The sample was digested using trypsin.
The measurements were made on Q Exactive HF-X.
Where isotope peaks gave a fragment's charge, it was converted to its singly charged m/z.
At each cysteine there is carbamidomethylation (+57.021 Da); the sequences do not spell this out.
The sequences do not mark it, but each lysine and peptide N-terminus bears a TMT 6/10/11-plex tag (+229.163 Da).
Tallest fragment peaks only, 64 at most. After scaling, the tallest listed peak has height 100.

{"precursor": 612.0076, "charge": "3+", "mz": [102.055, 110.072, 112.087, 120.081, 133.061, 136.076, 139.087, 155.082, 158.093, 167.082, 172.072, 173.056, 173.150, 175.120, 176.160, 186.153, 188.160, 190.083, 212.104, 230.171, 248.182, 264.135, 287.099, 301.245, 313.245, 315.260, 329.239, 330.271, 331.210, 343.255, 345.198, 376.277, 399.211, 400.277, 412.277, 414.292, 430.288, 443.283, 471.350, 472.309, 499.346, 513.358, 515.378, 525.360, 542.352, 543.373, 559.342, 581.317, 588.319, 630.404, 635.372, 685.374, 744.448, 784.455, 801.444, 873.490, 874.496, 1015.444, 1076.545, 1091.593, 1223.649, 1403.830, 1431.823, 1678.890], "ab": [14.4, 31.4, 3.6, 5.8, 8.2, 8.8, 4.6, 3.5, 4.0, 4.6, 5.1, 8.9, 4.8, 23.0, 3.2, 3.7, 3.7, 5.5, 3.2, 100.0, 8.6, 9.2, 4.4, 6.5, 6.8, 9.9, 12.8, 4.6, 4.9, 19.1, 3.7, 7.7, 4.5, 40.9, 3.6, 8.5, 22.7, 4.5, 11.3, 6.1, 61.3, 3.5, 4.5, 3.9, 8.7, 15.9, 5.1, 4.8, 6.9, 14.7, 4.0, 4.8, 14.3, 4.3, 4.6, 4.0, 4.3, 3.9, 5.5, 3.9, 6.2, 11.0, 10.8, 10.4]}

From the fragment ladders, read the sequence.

The precursor appears at m/z 612.0076 with charge 3+; its neutral mass is 1833.001 Da.

y series, read from the C-terminus, beginning at water plus a proton (19.018):
y1 133.061: +114.043 = N
y2 190.083: +57.022 = G
y ion 874.496: +684.413 = unidentified residues
Delta mass, final y ion to intact peptide (MH+): 959.51 = unidentified residues

The b ions, taken from the N-terminus, build up from a proton (1.007):
b1 343.255: +342.248 = L/I with the terminal +229.16
b2 430.288: +87.033 = S
b3 543.373: +113.085 = L/I
b4 630.404: +87.031 = S
b5 744.448: +114.044 = N
b6 873.490: +129.042 = E
b ion 1431.823: +558.333 = unidentified residues

The complement of y 874.496 lies 87.03 from b 873.490: S
The complement of y 874.496 lies 471.30 from b 1431.823: maybe K(+229.16) + N; order not shown
The complement of y 190.083 lies 213.11 from b 1431.823: maybe G + R, or N + V; order not shown

Result: LSLSNES[471.30][213.11]GN, incomplete where a mass is shown. I and L are not distinguished.

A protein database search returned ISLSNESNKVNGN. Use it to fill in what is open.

The gap of 471.30 is NK(+229.16), calculated 471.301.
The gap of 213.11 is VN, calculated 213.111.
Total: 1833.000 Da calculated, 1833.001 Da from the precursor.

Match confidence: near certain, 99%
Ion assignments: 133.06 = y1; 190.08 = y2; 874.50 = y6; 343.26 = b1; 430.29 = b2; 543.37 = b3; 630.40 = b4; 744.45 = b5; 873.49 = b6; 1431.82 = b9; 172.07 = y2-18; 173.06 = y2-17; 287.10 = y3-17; 412.28 = b2-18; 525.36 = b3-18; 315.26 = a1; 515.38 = a3; 1403.83 = a9; 559.34 = int SNK; 102.06 = immonium E; 230.17 = cleaved tag